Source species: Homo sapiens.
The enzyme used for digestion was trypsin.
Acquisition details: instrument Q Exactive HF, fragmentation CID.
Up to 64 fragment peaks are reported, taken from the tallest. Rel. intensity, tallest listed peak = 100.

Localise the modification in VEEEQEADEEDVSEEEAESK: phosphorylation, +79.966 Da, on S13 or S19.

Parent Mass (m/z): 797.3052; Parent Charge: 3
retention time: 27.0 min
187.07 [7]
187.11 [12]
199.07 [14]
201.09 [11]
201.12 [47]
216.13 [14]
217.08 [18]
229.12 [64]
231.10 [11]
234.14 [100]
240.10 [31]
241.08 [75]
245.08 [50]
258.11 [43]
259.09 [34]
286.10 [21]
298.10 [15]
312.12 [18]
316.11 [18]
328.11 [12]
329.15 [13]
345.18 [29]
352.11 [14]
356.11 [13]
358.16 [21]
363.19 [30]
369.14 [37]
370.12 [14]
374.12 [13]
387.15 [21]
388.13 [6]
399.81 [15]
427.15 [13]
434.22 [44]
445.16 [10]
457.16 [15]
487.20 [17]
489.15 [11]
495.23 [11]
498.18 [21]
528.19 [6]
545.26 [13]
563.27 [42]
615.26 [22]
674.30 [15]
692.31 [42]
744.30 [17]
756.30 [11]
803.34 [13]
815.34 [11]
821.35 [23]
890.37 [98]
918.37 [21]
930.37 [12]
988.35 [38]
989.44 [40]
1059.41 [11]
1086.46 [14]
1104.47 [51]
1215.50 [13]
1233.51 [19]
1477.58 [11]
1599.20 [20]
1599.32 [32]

The site is S13, that is, VEEEQEADEEDVS(ph)EEEAESK. With the modification on S13 there is a fit to y2 at 234.14, y4 at 434.22 and y6 at 692.31; with it on S19 there is not.

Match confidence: very high, 99%
Marked peaks: 234.14 y2, 363.19 y3, 434.22 y4, 563.27 y5, 692.31 y6, 821.35 y7, 988.35 y8, 229.12 b2, 358.16 b3, 487.20 b4, 615.26 b5, 744.30 b6, 815.34 b7, 930.37 b8, 1059.41 b9, 216.13 y2-H2O, 345.18 y3-H2O, 545.26 y5-H2O, 674.30 y6-H2O, 803.34 y7-H2O, 890.37 y8-H3PO4, 989.44 y9-H3PO4, 495.23 y9-H3PO4 2+, 1104.47 y10-H3PO4, 1233.51 y11-H3PO4, 1477.58 y13-H3PO4, 201.12 a2, 187.07 internal AD, 199.07 internal ES-H2O, 201.09 internal EA, 217.08 internal ES, 231.10 internal EE-CO, 240.10 internal EQ-H2O, 241.08 internal EE-H2O, 245.08 internal DE, 258.11 internal EQ, 259.09 internal EE, 298.10 internal EAD-H2O, 316.11 internal EAD, 329.15 internal QEA, 356.11 internal DEE-H2O, 369.14 internal EEQ-H2O, 370.12 internal EEE-H2O, 374.12 internal DEE, 387.15 internal EEQ, 388.13 internal EEE, 445.16 internal EADE, 489.15 internal DEED